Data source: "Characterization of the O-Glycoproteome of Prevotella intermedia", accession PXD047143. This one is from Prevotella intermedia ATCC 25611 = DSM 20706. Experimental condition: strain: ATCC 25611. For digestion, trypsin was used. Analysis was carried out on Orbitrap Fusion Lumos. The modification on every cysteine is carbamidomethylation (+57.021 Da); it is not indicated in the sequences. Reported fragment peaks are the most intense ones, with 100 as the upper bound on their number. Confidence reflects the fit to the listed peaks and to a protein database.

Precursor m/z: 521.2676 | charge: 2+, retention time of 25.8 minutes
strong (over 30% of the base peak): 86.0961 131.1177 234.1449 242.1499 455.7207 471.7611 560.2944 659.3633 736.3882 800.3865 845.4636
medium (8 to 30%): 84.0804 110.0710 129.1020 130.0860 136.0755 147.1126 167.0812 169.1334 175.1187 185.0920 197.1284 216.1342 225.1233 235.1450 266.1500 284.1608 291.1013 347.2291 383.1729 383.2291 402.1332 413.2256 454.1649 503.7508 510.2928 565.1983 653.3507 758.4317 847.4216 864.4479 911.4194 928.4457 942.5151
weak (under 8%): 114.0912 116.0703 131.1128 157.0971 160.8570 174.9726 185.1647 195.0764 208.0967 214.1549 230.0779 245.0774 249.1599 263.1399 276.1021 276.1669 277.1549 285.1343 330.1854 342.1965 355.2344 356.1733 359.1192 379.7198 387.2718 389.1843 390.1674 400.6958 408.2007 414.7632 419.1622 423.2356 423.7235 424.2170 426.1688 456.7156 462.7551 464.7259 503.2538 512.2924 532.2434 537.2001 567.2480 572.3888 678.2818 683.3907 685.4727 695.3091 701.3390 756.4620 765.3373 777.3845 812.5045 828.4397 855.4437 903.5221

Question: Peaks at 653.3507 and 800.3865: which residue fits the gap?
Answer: gap=147.0358; residue=methionine (M) with oxidation; residue mass=147.0354

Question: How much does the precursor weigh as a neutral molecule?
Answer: From (m/z − 1.00728) × 2 we get 1040.521 Da.

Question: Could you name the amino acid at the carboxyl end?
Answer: Lysine, symbol K.

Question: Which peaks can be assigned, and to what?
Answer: imm K-NH3 84.0804; imm L/I 86.0961; y1-H2O 129.1020; y1-NH3 130.0860; imm Y 136.0755; y1 147.1126; a2 214.1549; y2-H2O 216.1342; b2-NH3 225.1233; y2 234.1449; b2 242.1499; y3 347.2291; b3 389.1843; y6++ 400.6958; internal-QM[Oxidation]E[Methyl] 419.1622; internal-M[Oxidation]E[Methyl]Y 454.1649; y7-H2O++ 455.7207; y7++ 464.7259; y4 510.2928; b4 532.2434; internal-M[Oxidation]E[Methyl]YL 567.2480; y5 653.3507; b5-NH3 678.2818; b5 695.3091; y6-CH4SO 736.3882; y6 800.3865; y7-CH4SO 864.4479; y7-NH3 911.4194; y7 928.4457

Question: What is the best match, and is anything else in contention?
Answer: LQM[Oxidation]E[Methyl]YLSK, 90%

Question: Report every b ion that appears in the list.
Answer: b2, b3, b4 and b5.

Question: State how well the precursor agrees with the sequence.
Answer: We calculate m/z 521.2679, so the error is -0.6 ppm.

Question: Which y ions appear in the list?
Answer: y1, y2, y3, y4, y5, y6 and y7.